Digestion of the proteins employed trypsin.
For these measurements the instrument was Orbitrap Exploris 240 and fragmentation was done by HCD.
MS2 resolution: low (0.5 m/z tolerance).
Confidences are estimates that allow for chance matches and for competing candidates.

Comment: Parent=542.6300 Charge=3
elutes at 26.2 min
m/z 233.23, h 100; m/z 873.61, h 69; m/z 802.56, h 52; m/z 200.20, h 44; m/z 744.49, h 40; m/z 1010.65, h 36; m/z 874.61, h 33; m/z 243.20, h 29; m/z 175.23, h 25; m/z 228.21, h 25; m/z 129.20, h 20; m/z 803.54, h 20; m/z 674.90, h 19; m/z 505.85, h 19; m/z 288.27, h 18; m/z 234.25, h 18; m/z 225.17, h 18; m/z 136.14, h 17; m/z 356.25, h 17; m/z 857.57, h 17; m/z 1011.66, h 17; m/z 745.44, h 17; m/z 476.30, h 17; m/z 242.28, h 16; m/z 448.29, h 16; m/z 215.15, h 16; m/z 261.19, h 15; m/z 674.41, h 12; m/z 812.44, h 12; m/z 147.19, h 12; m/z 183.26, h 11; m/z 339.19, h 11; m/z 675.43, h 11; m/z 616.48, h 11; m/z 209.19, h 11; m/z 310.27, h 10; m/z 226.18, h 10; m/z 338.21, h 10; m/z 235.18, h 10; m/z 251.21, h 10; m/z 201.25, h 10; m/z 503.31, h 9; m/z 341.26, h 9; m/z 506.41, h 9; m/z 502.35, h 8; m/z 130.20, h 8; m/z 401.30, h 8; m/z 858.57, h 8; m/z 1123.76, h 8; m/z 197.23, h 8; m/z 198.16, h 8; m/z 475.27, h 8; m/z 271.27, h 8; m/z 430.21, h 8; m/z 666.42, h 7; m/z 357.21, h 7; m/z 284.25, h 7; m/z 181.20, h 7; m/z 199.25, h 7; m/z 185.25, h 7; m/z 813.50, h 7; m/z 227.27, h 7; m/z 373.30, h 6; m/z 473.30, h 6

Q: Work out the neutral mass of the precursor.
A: 1624.868 Da [(m/z − 1.00728) × 3].

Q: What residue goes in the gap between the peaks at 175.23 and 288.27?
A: The residue mass of leucine or isoleucine (L/I) is 113.08, which matches the gap of 113.04.

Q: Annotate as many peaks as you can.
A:
  175.23 y1
  288.27 y2
  401.30 y3
  502.35 y4
  373.30 y6^2
  802.56 y7
  873.61 y8
  1123.76 y10
  261.19 b2
  503.31 b4
  271.27 y2-NH3
  243.20 b2-H2O
  233.23 a2
  475.27 a4
  505.85 b9^2 or y9^2
  616.48 y5 or b5
  1010.65 y9 or b9
  803.54 y7 13C
  874.61 y8 13C

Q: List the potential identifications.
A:
* FIQNLHAGENTIIR	almost certain

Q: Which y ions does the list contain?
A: y1, y2, y3, y4, y6, y7, y8 and y10.